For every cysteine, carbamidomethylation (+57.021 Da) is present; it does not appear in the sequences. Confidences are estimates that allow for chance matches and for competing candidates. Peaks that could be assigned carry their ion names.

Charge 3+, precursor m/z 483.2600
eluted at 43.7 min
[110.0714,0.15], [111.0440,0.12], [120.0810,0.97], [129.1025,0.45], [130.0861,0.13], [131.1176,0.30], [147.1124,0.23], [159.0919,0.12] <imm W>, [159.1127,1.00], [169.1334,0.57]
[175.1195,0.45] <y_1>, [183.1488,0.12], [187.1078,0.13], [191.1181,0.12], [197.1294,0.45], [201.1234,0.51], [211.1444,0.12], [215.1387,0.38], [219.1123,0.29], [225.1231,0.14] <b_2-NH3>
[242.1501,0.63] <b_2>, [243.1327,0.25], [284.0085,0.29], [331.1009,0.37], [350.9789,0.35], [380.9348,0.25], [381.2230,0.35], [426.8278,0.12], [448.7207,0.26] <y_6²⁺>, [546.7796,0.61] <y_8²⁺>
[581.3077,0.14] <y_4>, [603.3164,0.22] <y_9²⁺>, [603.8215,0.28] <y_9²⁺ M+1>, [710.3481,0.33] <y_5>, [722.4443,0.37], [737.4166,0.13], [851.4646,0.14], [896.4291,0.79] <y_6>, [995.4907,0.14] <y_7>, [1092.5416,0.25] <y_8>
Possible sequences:
  LQLPVWEYKDR as its M+1 isotope (probable)
Modifications: none | Bond coverage: 7 of 10 | Source protein: ATP-dependent RNA helicase DHX15 (DHX15, O43143) | Species: Homo sapiens | Precursor neutral mass: 1446.758 Da (M+1 peak)

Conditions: The sample material stems from Homo sapiens. Proteolysis was carried out with trypsin. Fragmentation used: HCD.